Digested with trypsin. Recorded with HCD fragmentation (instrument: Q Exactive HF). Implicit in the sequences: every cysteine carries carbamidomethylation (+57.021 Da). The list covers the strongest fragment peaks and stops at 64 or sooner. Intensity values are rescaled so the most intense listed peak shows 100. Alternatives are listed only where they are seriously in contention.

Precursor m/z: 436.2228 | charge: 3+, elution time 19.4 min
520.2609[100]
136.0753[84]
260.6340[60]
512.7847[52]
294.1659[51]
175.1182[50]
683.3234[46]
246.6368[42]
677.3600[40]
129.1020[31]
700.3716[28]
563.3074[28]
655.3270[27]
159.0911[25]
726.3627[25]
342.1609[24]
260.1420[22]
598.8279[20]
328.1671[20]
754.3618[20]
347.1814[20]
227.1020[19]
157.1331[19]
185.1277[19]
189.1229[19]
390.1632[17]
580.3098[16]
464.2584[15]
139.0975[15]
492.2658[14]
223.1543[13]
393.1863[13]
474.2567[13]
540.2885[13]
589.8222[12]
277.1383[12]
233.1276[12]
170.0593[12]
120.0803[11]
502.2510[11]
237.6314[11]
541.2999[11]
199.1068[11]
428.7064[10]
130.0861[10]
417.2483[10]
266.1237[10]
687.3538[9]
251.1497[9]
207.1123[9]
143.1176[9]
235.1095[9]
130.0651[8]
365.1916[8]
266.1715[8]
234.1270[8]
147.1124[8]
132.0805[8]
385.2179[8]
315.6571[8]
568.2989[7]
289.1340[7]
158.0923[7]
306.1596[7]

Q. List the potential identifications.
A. HINHQPYLER (prob. 0.99)

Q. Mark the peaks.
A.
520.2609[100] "none"
136.0753[84] "imm(Y)"
260.6340[60] "none"
512.7847[52] "none"
294.1659[51] "none"
175.1182[50] "y1"
683.3234[46] "none"
246.6368[42] "none"
677.3600[40] "y5"
129.1020[31] "none"
700.3716[28] "none"
563.3074[28] "none"
655.3270[27] "none"
159.0911[25] "none"
726.3627[25] "none"
342.1609[24] "none"
260.1420[22] "none"
598.8279[20] "none"
328.1671[20] "none"
754.3618[20] "none"
347.1814[20] "b3-18"
227.1020[19] "none"
157.1331[19] "none"
185.1277[19] "none"
189.1229[19] "none"
390.1632[17] "none"
580.3098[16] "y4"
464.2584[15] "none"
139.0975[15] "none"
492.2658[14] "none"
223.1543[13] "a2"
393.1863[13] "none"
474.2567[13] "a4"
540.2885[13] "none"
589.8222[12] "none"
277.1383[12] "none"
233.1276[12] "none"
170.0593[12] "none"
120.0803[11] "none"
502.2510[11] "b4"
237.6314[11] "none"
541.2999[11] "none"
199.1068[11] "none"
428.7064[10] "none"
130.0861[10] "none"
417.2483[10] "y3"
266.1237[10] "none"
687.3538[9] "none"
251.1497[9] "b2"
207.1123[9] "none"
143.1176[9] "none"
235.1095[9] "none"
130.0651[8] "none"
365.1916[8] "b3"
266.1715[8] "none"
234.1270[8] "none"
147.1124[8] "none"
132.0805[8] "none"
385.2179[8] "none"
315.6571[8] "b5^2"
568.2989[7] "none"
289.1340[7] "none"
158.0923[7] "y1-17"
306.1596[7] "none"

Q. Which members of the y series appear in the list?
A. y1, y3, y4 and y5.

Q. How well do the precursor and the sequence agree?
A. Using the theoretical m/z of 436.2265, one obtains an error of -8.6 ppm.